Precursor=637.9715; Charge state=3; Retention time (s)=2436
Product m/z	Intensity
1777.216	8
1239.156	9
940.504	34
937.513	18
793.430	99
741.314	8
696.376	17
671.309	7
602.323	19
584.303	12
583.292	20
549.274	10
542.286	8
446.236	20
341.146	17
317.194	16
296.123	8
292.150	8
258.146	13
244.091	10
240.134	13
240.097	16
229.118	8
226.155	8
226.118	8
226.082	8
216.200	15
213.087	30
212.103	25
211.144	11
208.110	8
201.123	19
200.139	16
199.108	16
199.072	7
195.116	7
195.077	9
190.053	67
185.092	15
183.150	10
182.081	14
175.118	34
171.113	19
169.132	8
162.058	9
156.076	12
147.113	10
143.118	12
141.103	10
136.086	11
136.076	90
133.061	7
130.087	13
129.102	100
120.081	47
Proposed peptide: [+42.0106]-M[+15.9949]NPDQEAKFPLHEAAR
Confidence in the match: confident, 99%
Chemical formula: C82H126N24O27S
Backbone bonds with an ion: 8 of 15
Precursor neutral mass: 1910.893 Da
Order taken from the database: N2-K8
Annotation:
imm(F)	120.081
a(1)	162.058
y(1)	175.118
b(1)	190.053
b(2)-CH4SO	240.097
y(5) 2+	292.150
y(3)	317.194
internal PDQ	341.146
y(4)	446.236
y(5)	583.292
y(6)	696.376
y(7)	793.430
y(8)	940.504

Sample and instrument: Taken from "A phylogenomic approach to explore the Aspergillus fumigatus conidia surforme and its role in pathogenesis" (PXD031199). For digestion, trypsin was used. What were the spectra measured on? Q Exactive HF.